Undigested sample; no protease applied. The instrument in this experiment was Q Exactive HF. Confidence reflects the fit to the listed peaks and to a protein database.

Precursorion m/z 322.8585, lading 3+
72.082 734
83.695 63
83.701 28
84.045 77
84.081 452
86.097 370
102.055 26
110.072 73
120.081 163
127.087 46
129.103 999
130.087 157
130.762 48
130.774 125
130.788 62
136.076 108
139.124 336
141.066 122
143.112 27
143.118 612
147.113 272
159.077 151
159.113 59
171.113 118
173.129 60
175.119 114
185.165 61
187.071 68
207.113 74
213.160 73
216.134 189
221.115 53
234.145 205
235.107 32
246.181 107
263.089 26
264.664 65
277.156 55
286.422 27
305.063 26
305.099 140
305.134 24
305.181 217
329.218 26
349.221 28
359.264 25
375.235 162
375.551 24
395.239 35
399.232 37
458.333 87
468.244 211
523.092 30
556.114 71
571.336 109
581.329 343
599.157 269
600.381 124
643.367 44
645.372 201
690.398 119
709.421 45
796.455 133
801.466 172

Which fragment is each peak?
72.082 [Imm-V], 84.081 [Imm-K-NH3], 86.097 [Imm-L/I], 129.103 [y1-H2O], 130.087 [y1-NH3], 136.076 [Imm-Y], 141.066 [internal AS-H2O], 143.118 [a2], 147.113 [y1], 159.077 [internal AS], 171.113 [b2], 207.113 [internal YA-CO], 216.134 [y2-H2O], 234.145 [y2], 235.107 [internal YA], 277.156 [internal LY], 305.181 [y3], 329.218 [internal SKL], 468.244 [y4], 581.329 [y5], 709.421 [y6], 796.455 [y7]

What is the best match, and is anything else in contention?
1. AVSKLYASK | almost certain, 99%